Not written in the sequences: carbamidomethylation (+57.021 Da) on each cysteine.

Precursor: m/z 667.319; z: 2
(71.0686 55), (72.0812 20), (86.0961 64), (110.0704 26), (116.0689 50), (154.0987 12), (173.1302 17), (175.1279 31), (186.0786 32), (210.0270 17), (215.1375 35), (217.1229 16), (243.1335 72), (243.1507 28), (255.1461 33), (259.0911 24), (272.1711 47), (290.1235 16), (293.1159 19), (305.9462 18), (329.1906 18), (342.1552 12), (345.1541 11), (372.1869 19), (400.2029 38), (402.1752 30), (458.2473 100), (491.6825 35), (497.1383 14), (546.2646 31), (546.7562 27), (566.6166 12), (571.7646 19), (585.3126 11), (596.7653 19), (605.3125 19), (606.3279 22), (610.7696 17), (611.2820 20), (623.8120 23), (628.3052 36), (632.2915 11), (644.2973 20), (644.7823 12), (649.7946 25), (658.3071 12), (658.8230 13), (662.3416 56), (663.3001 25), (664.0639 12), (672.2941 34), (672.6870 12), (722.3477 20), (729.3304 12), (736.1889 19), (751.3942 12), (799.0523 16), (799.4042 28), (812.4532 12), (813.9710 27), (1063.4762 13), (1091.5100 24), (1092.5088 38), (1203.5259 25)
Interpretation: LEEYHGFWPR, 99%
PTMs: none
Intensity explained: 43%
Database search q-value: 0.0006
Precursor neutral mass: 1332.623 Da
Ion assignments: 272.1711: y2 +PR, 458.2473: y3 +W, 605.3125: y4 +F, 662.3416: y5 +G, 799.4042: y6 +H, 400.2029: y6²⁺, 1091.5100: y8 +EY, 546.2646: y8²⁺, 610.7696: y9²⁺ +E, 243.1335: b2 +LE, 672.2941: b5 +EYH, 729.3304: b6 +G, 255.1461: y2-NH3, 1203.5259: y9-NH3, 215.1375: a2, 658.3071: prec-H2O²⁺, 259.0911: internal EE, 342.1552: internal HGF, 86.0961: imm(L/I), 110.0704: imm(H)

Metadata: Protease used: trypsin. Fragmentation technique: CID.